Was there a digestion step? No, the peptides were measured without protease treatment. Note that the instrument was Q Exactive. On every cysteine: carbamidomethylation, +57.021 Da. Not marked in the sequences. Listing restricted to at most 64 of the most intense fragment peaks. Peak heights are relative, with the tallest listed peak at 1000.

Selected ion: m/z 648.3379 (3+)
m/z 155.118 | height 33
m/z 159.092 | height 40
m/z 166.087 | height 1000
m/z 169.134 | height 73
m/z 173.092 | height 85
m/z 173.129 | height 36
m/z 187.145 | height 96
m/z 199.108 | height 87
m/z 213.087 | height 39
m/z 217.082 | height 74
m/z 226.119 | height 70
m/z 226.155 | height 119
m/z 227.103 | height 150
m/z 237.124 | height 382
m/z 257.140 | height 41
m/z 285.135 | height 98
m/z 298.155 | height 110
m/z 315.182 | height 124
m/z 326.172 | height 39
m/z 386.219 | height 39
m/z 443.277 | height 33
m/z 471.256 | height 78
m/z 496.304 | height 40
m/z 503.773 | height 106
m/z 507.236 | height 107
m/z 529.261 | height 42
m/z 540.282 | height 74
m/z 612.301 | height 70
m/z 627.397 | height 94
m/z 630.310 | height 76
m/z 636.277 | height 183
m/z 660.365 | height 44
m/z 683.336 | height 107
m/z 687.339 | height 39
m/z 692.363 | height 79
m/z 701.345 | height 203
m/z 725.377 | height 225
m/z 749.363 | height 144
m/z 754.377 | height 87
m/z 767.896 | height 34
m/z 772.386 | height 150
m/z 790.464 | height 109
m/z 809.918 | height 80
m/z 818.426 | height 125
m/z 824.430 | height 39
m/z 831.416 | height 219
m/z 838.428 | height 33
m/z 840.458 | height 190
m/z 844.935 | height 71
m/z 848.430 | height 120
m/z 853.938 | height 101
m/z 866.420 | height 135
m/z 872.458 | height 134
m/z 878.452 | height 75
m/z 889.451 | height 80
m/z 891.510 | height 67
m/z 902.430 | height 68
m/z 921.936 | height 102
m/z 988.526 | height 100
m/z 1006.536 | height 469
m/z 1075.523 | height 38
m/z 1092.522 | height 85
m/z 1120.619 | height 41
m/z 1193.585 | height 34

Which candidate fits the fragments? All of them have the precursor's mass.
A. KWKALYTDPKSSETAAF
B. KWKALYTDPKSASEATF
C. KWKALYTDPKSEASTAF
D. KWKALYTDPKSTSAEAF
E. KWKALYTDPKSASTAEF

A, which is KWKALYTDPKSSETAAF. Matched b and y fragment ions: 13 for A, 9 for B, 11 for C, 11 for D and 9 for E.

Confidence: 0.99
Peak assignments: {"159.092": "immonium W", "166.087": "y_1", "173.092": "internal TA", "213.087": "internal DP", "217.082": "internal TD", "226.155": "internal PK", "237.124": "y_2", "298.155": "b_2-NH3", "315.182": "b_2", "386.219": "internal WKA", "443.277": "b_3", "496.304": "b_4-H2O", "503.773": "b_8²⁺", "529.261": "internal PKSSE", "627.397": "b_5", "630.310": "internal PKSSET", "767.896": "b_13²⁺", "790.464": "b_6", "809.918": "b_14-NH3²⁺", "818.426": "b_14²⁺", "844.935": "b_15-H2O²⁺", "853.938": "b_15²⁺", "889.451": "b_16²⁺", "891.510": "b_7", "988.526": "b_8-H2O", "1006.536": "b_8"}